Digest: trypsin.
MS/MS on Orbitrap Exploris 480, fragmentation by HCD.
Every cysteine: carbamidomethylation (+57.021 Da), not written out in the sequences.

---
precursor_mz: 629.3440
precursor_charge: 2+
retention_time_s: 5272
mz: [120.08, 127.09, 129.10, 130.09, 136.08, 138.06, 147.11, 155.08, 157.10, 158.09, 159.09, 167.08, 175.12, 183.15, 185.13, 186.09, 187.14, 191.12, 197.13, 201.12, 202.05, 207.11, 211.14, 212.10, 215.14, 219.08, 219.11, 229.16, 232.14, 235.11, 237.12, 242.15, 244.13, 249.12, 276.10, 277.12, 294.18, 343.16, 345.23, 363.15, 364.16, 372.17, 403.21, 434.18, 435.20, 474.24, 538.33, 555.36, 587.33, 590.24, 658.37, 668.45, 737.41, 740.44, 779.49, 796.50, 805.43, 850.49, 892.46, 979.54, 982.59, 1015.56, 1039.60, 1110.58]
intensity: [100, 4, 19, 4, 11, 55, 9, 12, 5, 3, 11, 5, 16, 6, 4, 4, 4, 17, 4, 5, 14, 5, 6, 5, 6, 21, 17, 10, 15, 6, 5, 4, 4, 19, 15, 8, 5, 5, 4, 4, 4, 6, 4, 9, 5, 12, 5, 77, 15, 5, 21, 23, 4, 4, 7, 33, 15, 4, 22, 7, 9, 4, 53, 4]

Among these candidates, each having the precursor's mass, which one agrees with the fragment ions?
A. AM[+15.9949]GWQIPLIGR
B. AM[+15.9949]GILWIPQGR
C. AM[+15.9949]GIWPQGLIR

It's A: AM[+15.9949]GWQIPLIGR. The matched b and y ions number 11 for A, 6 for B and 5 for C.

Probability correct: 99%
Marked peaks: 555.36 [y5]; 1039.60 [y9]; 796.50 [y7]; 668.45 [y6]; 219.08 [b2]; 175.12 [y1]; 276.10 [b3]; 232.14 [y2]; 155.08 [b2-CH4SO]; 159.09 [imm(W)]; 982.59 [y8]; 372.17 [GWQ internal]; 538.33 [y5-NH3]; 212.10 [b3-CH4SO]; 590.24 [b5]; 345.23 [y3]; 158.09 [y1-NH3]